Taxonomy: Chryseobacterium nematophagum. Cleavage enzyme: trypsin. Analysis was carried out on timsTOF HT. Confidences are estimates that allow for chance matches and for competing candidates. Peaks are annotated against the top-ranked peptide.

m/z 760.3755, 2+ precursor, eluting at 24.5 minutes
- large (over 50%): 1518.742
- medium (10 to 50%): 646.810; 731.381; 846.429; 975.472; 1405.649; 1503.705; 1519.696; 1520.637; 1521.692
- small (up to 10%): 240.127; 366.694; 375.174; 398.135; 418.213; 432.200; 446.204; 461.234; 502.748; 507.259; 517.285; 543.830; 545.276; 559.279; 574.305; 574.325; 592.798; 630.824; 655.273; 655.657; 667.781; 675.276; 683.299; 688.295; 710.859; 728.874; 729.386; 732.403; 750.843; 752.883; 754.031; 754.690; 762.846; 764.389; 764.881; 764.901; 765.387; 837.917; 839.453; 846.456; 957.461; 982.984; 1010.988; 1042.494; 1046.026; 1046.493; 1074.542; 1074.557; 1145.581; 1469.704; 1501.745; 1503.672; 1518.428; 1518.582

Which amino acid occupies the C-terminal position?
Residue: lysine (K).

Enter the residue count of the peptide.
Length: 14 residues.

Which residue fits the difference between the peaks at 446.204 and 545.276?
Measured gap 99.072 versus residue mass 99.068: a match to valine (V).

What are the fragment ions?
461.234 y4, 574.325 y5, 366.694 y7^2+, 846.429 y8, 975.472 y9, 1074.542 y10, 1145.581 y11, 646.810 y12^2+, 375.174 b3, 446.204 b4, 545.276 b5, 957.461 y9-18, 1042.494 b10-17, 418.213 a4

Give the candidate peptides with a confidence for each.
LNM[Oxidation]AVENGTLGQEK
Confidence: secure